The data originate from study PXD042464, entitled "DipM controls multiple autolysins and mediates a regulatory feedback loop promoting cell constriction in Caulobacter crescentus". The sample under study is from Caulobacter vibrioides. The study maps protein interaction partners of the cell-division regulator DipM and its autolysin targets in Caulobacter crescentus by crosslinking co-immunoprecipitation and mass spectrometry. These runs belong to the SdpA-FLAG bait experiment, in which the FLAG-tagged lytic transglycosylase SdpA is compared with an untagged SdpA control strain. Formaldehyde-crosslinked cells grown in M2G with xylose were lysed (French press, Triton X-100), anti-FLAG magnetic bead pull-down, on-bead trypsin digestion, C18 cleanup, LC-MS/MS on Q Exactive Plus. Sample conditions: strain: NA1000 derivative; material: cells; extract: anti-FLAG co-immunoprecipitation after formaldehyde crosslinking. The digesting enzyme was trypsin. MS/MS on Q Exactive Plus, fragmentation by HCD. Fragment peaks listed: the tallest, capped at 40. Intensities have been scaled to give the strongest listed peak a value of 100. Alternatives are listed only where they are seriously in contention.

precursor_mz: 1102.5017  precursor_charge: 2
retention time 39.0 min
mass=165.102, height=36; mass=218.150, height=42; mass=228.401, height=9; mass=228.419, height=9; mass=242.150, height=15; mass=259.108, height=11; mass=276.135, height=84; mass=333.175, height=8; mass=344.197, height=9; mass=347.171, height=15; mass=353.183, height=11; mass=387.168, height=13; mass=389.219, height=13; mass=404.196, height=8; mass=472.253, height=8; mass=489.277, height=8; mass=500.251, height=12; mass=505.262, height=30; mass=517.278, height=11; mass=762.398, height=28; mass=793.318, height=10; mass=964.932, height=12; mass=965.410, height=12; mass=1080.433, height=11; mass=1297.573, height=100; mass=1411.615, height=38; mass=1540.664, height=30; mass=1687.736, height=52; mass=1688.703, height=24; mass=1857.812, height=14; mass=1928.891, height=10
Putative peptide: FQAGLFENPYC[+57.0215]DEKTADAK (0.99)
Mods: carbamidomethylation on C11
Molecular formula: C97H142N24O33S
Precursor error: -0.2 ppm
Intensity explained: 80%
Backbone bonds with an ion: 11 of 18
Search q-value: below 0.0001
Neutral mass: 2202.989 Da
Interpreted peaks: 218.150 is y2; 242.150 is internal-AGL; 259.108 is b2-NH3; 276.135 is b2; 333.175 is y3; 347.171 is b3; 387.168 is b4-NH3; 389.219 is internal-AGLF; 404.196 is b4; 500.251 is b5-NH3; 505.262 is y5; 517.278 is b5; 762.398 is y7; 793.318 is internal-PYC[+57.0215]DEK; 964.932 is y17^2; 1297.573 is y11; 1411.615 is y12; 1540.664 is y13; 1687.736 is y14; 1857.812 is y16; 1928.891 is y17